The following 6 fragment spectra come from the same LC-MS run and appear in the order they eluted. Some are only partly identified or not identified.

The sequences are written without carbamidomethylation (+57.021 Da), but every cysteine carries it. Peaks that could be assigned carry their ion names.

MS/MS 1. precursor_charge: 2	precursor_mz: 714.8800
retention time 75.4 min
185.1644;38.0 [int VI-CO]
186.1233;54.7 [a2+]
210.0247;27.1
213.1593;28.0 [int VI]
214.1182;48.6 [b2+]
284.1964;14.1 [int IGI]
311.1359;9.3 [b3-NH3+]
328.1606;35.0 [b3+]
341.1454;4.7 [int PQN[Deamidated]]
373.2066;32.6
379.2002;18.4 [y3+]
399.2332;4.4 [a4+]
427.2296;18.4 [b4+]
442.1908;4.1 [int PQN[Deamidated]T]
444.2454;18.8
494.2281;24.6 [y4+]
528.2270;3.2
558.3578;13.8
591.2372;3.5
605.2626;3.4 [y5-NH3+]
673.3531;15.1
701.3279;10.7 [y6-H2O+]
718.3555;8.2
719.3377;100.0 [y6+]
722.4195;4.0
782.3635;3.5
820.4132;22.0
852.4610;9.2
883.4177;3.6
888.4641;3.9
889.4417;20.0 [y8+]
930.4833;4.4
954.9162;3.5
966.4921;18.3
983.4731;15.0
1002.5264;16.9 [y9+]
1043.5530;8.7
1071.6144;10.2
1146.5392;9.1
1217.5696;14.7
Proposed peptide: NVNVIGIPQN[Deamidated]TMK
Confidence: almost certain
Protein: Complement factor H (cfhl5, A0ABM3CBB4)

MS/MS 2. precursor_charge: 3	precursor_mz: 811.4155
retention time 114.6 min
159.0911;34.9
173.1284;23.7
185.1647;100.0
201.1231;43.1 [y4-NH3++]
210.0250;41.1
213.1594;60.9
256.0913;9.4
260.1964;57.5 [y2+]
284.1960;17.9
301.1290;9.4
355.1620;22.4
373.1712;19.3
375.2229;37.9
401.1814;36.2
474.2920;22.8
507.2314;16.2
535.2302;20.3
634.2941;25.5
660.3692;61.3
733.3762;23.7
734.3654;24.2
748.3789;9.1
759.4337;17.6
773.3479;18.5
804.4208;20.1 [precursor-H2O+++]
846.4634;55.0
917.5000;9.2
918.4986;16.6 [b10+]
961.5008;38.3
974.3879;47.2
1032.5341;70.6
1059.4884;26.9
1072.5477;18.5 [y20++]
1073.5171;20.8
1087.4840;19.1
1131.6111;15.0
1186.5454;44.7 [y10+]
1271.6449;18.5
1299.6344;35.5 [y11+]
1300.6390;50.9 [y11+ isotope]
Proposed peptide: ATLKSSATSAIVLLDYDM[Oxidation]DASIK isolated at M+3
Confidence: about even

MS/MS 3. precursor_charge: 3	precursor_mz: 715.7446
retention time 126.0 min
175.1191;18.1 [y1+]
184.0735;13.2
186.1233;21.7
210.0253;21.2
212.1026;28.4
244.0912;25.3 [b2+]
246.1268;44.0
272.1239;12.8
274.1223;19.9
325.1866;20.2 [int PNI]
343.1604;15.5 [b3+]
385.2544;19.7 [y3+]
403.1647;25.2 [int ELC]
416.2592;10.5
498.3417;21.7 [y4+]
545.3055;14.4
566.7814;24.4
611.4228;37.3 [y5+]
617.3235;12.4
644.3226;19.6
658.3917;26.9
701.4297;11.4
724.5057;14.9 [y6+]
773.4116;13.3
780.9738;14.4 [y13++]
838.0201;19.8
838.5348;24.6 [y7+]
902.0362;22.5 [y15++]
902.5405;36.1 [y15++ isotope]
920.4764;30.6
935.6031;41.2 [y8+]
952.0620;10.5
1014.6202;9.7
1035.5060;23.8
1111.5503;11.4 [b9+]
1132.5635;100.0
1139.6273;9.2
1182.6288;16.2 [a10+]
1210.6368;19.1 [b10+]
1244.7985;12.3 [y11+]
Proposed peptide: [Carbamyl]-AEVELCRPLVPNIIIPIR
Confidence: highly likely
Protein: Alpha-2-macroglobulin (LOC106580921, A0A1S3NRT6)

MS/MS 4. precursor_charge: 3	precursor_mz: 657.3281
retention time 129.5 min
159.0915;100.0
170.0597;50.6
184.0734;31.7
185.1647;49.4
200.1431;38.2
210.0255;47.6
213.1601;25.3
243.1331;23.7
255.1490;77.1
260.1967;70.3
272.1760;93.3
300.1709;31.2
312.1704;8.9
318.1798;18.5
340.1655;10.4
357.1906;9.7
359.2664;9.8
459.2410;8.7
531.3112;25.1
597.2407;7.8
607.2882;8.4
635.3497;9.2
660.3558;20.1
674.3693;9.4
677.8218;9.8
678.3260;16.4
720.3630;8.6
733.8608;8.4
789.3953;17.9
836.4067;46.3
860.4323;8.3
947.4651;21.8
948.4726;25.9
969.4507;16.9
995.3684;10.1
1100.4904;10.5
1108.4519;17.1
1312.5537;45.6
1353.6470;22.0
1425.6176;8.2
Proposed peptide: none found

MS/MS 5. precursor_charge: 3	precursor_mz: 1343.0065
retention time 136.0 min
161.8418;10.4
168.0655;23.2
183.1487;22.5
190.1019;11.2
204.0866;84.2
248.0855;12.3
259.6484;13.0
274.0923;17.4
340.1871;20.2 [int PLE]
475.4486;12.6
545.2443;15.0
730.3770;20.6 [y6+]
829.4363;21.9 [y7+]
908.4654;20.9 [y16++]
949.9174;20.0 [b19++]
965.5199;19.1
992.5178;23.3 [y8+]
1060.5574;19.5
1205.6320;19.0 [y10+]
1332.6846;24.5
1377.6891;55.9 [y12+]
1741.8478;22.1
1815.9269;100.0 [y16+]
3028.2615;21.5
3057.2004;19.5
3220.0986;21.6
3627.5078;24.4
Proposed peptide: LVSVWDTVGSDAHDSGSNAVVIPLEVGDNVYVELQANR isolated at M+2
Confidence: about even

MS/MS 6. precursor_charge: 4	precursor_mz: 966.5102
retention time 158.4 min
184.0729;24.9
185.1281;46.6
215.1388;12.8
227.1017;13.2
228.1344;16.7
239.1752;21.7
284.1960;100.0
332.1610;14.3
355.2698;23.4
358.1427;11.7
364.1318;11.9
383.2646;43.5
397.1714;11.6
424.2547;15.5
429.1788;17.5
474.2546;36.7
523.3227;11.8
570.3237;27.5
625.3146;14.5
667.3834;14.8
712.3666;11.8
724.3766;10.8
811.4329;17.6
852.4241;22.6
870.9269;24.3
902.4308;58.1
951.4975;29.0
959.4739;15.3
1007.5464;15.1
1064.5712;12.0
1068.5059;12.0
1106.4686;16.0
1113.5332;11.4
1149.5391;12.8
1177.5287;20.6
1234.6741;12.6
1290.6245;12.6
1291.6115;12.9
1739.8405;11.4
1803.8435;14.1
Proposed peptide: no confident match

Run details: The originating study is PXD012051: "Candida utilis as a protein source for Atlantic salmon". The analysed material came from Salmo salar. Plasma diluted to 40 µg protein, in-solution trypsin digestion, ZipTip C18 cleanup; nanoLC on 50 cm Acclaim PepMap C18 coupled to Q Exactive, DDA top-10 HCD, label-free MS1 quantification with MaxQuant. The sample: material: blood plasma. Enzyme used for proteolysis: trypsin. Data acquired on Q Exactive.